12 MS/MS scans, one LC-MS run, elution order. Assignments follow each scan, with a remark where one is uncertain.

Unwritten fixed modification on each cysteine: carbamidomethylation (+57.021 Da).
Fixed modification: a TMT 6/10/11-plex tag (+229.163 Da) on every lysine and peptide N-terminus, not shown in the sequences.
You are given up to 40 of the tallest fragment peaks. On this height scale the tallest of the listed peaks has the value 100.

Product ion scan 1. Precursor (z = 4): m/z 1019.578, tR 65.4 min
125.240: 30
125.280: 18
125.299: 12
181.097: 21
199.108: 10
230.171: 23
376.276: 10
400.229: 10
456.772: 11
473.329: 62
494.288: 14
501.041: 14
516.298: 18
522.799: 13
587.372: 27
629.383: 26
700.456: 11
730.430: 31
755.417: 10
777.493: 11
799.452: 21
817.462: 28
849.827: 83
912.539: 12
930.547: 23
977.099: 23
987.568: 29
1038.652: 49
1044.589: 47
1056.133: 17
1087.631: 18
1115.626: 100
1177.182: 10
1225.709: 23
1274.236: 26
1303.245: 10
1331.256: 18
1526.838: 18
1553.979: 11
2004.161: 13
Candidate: QASITSLGGAPTVGGPPGGGASAGGATISAKPQIINPK with an M+2 precursor
Posterior probability: 98%
Bonds covered: 20 of 37
Neutral mass: 4074.283 Da (M+2 peak)
Assigned peaks: 181.097 is int(PT-H2O), 199.108 is int(PT), 230.171 is whole tag, 376.276 is y1, 473.329 is y2, 516.298 is b3, 587.372 is y3, 629.383 is b4, 700.456 is y4, 730.430 is b5, 777.493 is y10^2, 799.452 is b6-H2O, 817.462 is b6, 849.827 is y23^3, 912.539 is b7-H2O, 930.547 is b7, 977.099 is y15^2, 987.568 is b8, 1038.652 is y7, 1044.589 is b9, 1056.133 is y17^2, 1087.631 is a10, 1115.626 is b10, 1177.182 is y21^2, 1225.709 is y22^2, 1274.236 is y23^2, 1331.256 is y25^2, 1526.838 is b15, 1553.979 is y10

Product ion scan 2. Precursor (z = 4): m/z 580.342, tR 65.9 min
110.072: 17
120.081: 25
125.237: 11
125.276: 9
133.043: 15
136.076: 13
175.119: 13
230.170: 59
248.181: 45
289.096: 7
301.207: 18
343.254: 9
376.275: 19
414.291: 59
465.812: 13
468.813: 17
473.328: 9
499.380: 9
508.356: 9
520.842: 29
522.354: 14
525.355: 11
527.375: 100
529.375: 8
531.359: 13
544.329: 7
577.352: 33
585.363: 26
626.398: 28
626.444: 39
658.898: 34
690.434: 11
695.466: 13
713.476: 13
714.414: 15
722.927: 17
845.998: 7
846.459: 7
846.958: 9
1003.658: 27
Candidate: ALIVSCQFEGKPLLQR with an M+1 precursor
Posterior probability: 99%
Bonds covered: 11 of 15
Neutral mass: 2317.339 Da (M+1 peak)
Assigned peaks: 120.081 is Imm-F, 133.043 is Imm-C(cam), 175.119 is y1, 230.170 is whole tag, 289.096 is int(CQ), 301.207 is b1, 414.291 is b2, 499.380 is a3, 520.842 is y7^2, 527.375 is b3, 544.329 is int(EGK), 585.363 is y8^2, 626.398 is y5, 626.444 is b4, 658.898 is y9^2, 695.466 is b5-H2O, 713.476 is b5, 714.414 is y10-NH3^2, 722.927 is y10^2, 846.459 is y12^2, 846.958 is y12^2 13C

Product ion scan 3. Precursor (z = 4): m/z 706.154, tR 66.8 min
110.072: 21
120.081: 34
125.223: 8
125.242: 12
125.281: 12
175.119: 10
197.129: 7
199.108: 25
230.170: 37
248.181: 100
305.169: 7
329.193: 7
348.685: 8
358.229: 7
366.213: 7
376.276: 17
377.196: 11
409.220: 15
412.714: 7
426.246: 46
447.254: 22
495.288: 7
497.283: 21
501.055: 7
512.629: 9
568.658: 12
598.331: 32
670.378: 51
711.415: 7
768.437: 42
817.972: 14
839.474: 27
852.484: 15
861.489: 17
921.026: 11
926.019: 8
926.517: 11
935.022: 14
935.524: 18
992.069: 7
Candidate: QHNSGASAKPVVSFIAGLTAPPGR with an M+1 precursor
Posterior probability: 99%
Bonds covered: 19 of 23
Neutral mass: 2820.587 Da (M+1 peak)
Assigned peaks: 110.072 is Imm-H, 120.081 is Imm-F, 175.119 is y1, 197.129 is int(PV), 230.170 is whole tag, 305.169 is b3^2, 329.193 is y3, 348.685 is b4^2, 358.229 is b1, 377.196 is b5^2, 409.220 is y4-NH3, 412.714 is b6^2, 426.246 is y4, 447.254 is b9^3, 495.288 is b2, 497.283 is y5, 512.629 is b11^3, 598.331 is y6, 670.378 is b9^2, 711.415 is y7, 768.437 is y8, 817.972 is b12^2, 839.474 is y9, 852.484 is b13-H2O^2, 861.489 is b13^2, 926.019 is b14-H2O^2, 926.517 is b14-NH3^2, 935.022 is b14^2, 935.524 is y10-NH3

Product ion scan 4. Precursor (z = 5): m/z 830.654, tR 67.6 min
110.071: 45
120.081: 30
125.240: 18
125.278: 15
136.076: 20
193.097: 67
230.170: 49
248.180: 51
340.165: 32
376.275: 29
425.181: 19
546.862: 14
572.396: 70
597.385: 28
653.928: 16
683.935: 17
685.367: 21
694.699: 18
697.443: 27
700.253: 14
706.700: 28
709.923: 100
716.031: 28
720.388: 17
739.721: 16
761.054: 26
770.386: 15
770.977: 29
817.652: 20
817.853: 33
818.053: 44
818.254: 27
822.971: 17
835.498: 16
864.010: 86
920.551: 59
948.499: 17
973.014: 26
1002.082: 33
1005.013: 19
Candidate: TFNQVEIKPEM[Oxidation]CGHYLGEFSITYKPVK with an M+1 precursor
Posterior probability: 99%
Bonds covered: 16 of 26
Neutral mass: 4148.234 Da (M+1 peak)
Assigned peaks: 110.071 is Imm-H, 120.081 is Imm-F, 136.076 is Imm-Y, 230.170 is whole tag, 376.275 is y1, 546.862 is y5^2, 572.396 is y3, 597.385 is y6^2, 653.928 is y7^2, 697.443 is y8^2, 709.923 is b8^2, 716.031 is b14^3, 720.388 is b4, 770.386 is b15^3, 770.977 is y9^2, 817.652 is precursor-CH4SO^5, 817.853 is precursor-CH4SO^5 13C, 818.053 is precursor-CH4SO^5 13C2, 818.254 is precursor-CH4SO^5 13C3, 822.971 is b10^2, 835.498 is y10^2, 864.010 is y11^2, 920.551 is y12^2, 948.499 is b6, 1002.082 is y13^2, 1005.013 is b13^2

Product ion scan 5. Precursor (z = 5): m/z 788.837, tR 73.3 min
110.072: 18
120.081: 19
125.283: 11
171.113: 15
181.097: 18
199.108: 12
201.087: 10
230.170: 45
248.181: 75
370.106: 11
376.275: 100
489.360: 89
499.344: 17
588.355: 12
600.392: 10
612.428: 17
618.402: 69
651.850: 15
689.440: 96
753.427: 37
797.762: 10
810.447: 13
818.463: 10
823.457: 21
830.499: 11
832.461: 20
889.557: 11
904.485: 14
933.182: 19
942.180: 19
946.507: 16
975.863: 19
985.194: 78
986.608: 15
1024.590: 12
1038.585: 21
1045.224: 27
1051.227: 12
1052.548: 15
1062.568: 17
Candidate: AVVLMSHLGRPDGTPMPDKYSLEPTVAELK with an M+1 precursor
Posterior probability: 99%
Bonds covered: 16 of 29
Neutral mass: 3939.149 Da (M+1 peak)
Assigned peaks: 110.072 is Imm-H, 171.113 is int(LG), 181.097 is int(TP-H2O), 199.108 is int(TP), 201.087 is int(AE), 230.170 is whole tag, 376.275 is y1, 489.360 is y2, 499.344 is b3, 600.392 is y3-H2O, 612.428 is b4, 618.402 is y3, 689.440 is y4, 753.427 is b12^2, 823.457 is b14-H2O^2, 830.499 is b6, 832.461 is b14^2, 889.557 is y6, 904.485 is b21^3, 942.180 is b22^3, 946.507 is b16^2, 985.194 is b23^3, 986.608 is y7, 1024.590 is y14^2, 1051.227 is b25^3, 1052.548 is b18^2

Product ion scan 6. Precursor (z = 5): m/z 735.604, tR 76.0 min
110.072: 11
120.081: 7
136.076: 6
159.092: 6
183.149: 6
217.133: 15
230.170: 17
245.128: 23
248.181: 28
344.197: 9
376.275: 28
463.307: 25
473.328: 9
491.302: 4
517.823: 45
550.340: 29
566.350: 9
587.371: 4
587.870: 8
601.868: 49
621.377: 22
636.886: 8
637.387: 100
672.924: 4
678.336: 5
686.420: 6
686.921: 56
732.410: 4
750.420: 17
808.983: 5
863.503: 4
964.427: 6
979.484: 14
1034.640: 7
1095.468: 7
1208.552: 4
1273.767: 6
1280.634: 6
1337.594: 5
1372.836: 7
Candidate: KIGYNPAAVPFVPISGWHGDNMLEASSK with an M+1 precursor
Posterior probability: 99%
Bonds covered: 14 of 27
Neutral mass: 3672.984 Da (M+1 peak)
Assigned peaks: 110.072 is Imm-H, 120.081 is Imm-F, 136.076 is Imm-Y, 159.092 is Imm-W, 217.133 is int(PF-CO), 230.170 is whole tag, 245.128 is int(PF), 344.197 is int(VPF), 376.275 is y1, 463.307 is y2, 517.823 is b5^2, 550.340 is y3, 566.350 is b6^2, 601.868 is b7^2, 621.377 is y4, 637.387 is b8^2, 678.336 is int(PISGWH), 686.921 is b9^2, 732.410 is y5-H2O, 750.420 is y5, 808.983 is b11^2, 863.503 is y6, 979.484 is y16^2, 1034.640 is b5, 1273.767 is b8, 1280.634 is y10, 1372.836 is b9

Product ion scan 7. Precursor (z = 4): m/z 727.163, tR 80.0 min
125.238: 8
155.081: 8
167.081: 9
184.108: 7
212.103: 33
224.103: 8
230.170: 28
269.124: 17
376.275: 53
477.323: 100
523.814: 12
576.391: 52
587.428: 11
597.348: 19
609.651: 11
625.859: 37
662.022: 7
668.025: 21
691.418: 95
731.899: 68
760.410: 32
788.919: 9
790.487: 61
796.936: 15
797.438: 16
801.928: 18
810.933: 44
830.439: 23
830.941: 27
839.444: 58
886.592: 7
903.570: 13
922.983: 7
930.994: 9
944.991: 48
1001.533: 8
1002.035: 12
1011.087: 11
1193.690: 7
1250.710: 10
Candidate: KIWCFGPDGTGPNLLVDVTK with an M+1 precursor
Posterior probability: 99%
Bonds covered: 16 of 19
Neutral mass: 2904.623 Da (M+1 peak)
Assigned peaks: 155.081 is int(GP), 184.108 is int(PN-CO), 212.103 is int(PN), 230.170 is whole tag, 269.124 is int(GPN), 376.275 is y1, 477.323 is y2, 523.814 is b4^2, 576.391 is y3, 587.428 is b1, 597.348 is b5^2, 625.859 is b6^2, 691.418 is y4, 731.899 is b8^2, 760.410 is b9^2, 790.487 is y5, 801.928 is b10-H2O^2, 810.933 is b10^2, 830.439 is b11-H2O^2, 830.941 is b11-H2O^2 13C, 839.444 is b11^2, 886.592 is b3, 903.570 is y6, 944.991 is b13^2, 1001.533 is b14^2, 1002.035 is b14^2 13C, 1193.690 is b5, 1250.710 is b6

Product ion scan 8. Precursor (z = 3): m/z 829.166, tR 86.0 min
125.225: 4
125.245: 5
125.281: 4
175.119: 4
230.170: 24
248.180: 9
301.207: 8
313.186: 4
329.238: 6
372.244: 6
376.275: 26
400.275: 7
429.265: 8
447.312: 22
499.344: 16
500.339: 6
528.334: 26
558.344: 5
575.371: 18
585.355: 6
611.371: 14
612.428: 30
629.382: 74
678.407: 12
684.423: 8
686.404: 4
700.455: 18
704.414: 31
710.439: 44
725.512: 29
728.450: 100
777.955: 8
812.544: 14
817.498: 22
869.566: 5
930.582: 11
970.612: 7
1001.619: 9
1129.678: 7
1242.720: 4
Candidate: VAVLISGTGTNLQALIEQAK with an M+1 precursor
Posterior probability: 99%
Bonds covered: 17 of 19
Neutral mass: 2484.476 Da (M+1 peak)
Assigned peaks: 230.170 is whole tag, 313.186 is int(LQA), 329.238 is b1, 376.275 is y1, 400.275 is b2, 447.312 is y2, 499.344 is b3, 558.344 is y3-NH3, 575.371 is y3, 612.428 is b4, 686.404 is y4-H2O, 704.414 is y4, 725.512 is b5, 812.544 is b6, 817.498 is y5, 869.566 is b7, 930.582 is y6, 970.612 is b8, 1001.619 is y7, 1129.678 is y8, 1242.720 is b11

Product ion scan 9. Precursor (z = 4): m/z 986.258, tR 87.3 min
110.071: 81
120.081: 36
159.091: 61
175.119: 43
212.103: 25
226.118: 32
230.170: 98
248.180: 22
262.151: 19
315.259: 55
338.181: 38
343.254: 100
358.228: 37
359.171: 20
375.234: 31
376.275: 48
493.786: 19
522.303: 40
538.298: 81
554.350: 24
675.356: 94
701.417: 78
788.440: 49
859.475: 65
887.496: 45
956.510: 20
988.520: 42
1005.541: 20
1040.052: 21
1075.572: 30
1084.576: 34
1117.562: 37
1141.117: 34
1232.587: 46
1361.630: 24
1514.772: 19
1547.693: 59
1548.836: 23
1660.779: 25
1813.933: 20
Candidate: IPNFWVTTFVNHPQVSALLGEEDEEALHYLSR with an M+1 precursor
Posterior probability: 99%
Bonds covered: 20 of 31
Neutral mass: 3941.003 Da (M+1 peak)
Assigned peaks: 110.071 is Imm-H, 120.081 is Imm-F, 159.091 is Imm-W, 175.119 is y1, 212.103 is int(PN), 226.118 is int(PQ), 230.170 is whole tag, 262.151 is y2, 315.259 is a1, 338.181 is y5^2, 343.254 is b1, 359.171 is int(PNF), 375.234 is y3, 538.298 is y4, 554.350 is b3, 675.356 is y5, 701.417 is b4, 788.440 is y6, 859.475 is y7, 887.496 is b5, 988.520 is y8, 1005.541 is b15^2, 1040.052 is b16-H2O^2, 1075.572 is b17-H2O^2, 1084.576 is b17^2, 1117.562 is y9, 1141.117 is b18^2, 1232.587 is y10, 1361.630 is y11, 1547.693 is y13, 1548.836 is b11, 1660.779 is y14

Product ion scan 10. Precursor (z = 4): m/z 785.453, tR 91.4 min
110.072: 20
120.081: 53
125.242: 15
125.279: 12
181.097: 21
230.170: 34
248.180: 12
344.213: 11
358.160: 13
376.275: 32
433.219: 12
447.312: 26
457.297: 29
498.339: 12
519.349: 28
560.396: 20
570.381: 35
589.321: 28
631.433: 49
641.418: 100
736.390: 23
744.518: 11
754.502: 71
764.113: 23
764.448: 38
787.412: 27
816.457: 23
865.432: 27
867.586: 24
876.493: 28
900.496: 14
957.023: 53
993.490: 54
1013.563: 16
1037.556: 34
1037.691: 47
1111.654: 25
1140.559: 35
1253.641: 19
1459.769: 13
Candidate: NILAILEDLPSLRPPIDHLCELLPR with an M+2 precursor
Posterior probability: 99%
Bonds covered: 13 of 24
Neutral mass: 3137.783 Da (M+2 peak)
Assigned peaks: 110.072 is Imm-H, 230.170 is whole tag, 344.213 is b1, 358.160 is int(LED), 457.297 is b2, 498.339 is y4, 570.381 is b3, 641.418 is b4, 754.502 is b5, 787.412 is y6, 867.586 is b6, 900.496 is y7, 957.023 is y16^2, 1013.563 is y17^2, 1037.556 is y8, 1111.654 is b8, 1459.769 is y12

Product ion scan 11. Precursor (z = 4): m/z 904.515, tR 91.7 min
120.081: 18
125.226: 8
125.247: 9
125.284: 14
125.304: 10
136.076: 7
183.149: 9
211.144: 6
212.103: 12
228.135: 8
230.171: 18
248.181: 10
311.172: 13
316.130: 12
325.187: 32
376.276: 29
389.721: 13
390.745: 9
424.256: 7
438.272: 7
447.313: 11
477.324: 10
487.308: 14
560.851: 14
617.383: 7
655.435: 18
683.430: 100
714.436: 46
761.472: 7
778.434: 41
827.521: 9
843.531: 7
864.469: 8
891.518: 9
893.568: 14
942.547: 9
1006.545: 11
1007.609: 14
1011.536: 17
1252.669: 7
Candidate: GISPVPINLCVYSPNVLNLTLIDLPGM[Oxidation]TK with an M+2 precursor
Posterior probability: 70%
Runners-up: GISPVPINLCVYSPNVLNLTLIDLP[Oxidation]GMTK with an M+2 precursor - 10%
Neutral mass: 3614.031 Da (M+2 peak)
Assigned peaks, taking the likeliest candidate: 136.076 is Imm-Y, 183.149 is int(PI-CO), 211.144 is int(PI), 212.103 is int(PN), 228.135 is int(IN), 230.171 is whole tag, 311.172 is int(PNV), 325.187 is int(PIN), 376.276 is y1, 389.721 is y5^2, 424.256 is int(VPIN), 438.272 is int(PINL), 477.324 is y2, 487.308 is b3, 617.383 is y4-CH4SO, 655.435 is a5, 683.430 is b5, 714.436 is y5-CH4SO, 778.434 is y5, 827.521 is y6-CH4SO, 891.518 is y6, 893.568 is b7, 942.547 is y7-CH4SO, 1006.545 is y7, 1007.609 is b8

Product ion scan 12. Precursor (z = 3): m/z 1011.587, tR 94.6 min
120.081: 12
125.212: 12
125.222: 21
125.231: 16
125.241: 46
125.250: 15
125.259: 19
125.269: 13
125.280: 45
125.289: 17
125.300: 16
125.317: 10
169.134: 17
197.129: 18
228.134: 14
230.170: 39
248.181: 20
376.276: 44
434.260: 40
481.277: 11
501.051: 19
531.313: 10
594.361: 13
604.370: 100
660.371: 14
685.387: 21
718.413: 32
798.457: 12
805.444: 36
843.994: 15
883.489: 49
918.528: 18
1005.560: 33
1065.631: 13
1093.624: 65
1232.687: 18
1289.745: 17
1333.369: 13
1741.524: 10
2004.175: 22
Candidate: GFPPGPTPLPVLGNLLNLSLSNPMK with an M+1 precursor
Posterior probability: 99%
Bonds covered: 13 of 24
Neutral mass: 3031.739 Da (M+1 peak)
Assigned peaks: 120.081 is Imm-F, 169.134 is int(PV-CO), 197.129 is int(PV), 228.134 is int(NL), 230.170 is whole tag, 376.276 is y1, 434.260 is b2, 481.277 is int(PVLGN), 531.313 is b3, 594.361 is int(PVLGNL), 604.370 is y3, 685.387 is b5, 718.413 is y4, 805.444 is y5, 883.489 is b7, 918.528 is y6, 1005.560 is y7, 1065.631 is a9, 1093.624 is b9, 1232.687 is y9, 1289.745 is b11

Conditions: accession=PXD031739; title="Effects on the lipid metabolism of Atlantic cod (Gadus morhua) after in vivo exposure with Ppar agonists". Source organism: Gadus morhua. Juvenile male Atlantic cod were injected with the Ppar agonists WY-14,643 or GW501516 at low and high dose, or with solvent control. Liver proteomics with TMT 10-plex labelling was used to study effects on lipid metabolism. Liver lysed in urea, trypsin digested, TMT 10-plex labelled, high-pH reversed-phase fractionated into 8 fractions, 2-hour nano-LC gradient, Q Exactive HF. Recorded for this sample: material: liver. The protein sample was treated with trypsin for digestion. The method of fragmentation was HCD.